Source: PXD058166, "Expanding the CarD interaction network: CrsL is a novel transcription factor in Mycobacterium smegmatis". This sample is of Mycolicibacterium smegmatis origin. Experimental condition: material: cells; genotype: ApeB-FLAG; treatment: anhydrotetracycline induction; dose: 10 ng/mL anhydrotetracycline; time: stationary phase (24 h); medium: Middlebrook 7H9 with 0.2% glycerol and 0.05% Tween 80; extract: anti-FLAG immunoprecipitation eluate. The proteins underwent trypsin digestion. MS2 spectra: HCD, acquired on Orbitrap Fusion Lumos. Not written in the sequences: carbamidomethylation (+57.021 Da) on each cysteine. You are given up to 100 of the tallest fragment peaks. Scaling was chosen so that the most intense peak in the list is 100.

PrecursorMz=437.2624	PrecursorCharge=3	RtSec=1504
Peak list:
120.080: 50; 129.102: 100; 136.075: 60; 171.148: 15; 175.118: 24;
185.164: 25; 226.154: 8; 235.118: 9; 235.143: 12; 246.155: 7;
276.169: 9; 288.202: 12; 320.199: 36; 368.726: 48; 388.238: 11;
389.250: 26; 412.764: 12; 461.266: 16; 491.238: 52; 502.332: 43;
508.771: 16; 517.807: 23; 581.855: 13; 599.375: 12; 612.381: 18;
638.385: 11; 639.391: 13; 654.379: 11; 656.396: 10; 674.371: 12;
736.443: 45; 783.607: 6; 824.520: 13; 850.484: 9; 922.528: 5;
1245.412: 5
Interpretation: FKLANPHIITR
Confidence in the match: 99%
Close rivals: none
Modified residues: none; Elemental formula: C61H100N18O14; Intensity explained: 47%; Protein's organism: Mycolicibacterium smegmatis; Order not shown by the fragments: none
Labelled peaks: 120.080 imm F | 368.726 y6^2 | 736.443 y6 | 502.332 y4 | 320.199 y5^2 | 389.250 b3 | 175.118 y1 | 517.807 b9^2 | 461.266 b8^2 | 581.855 y10^2 | 639.391 y5 | 388.238 y10^3 | 276.169 b2 | 850.484 y7 | 235.118 internal-PH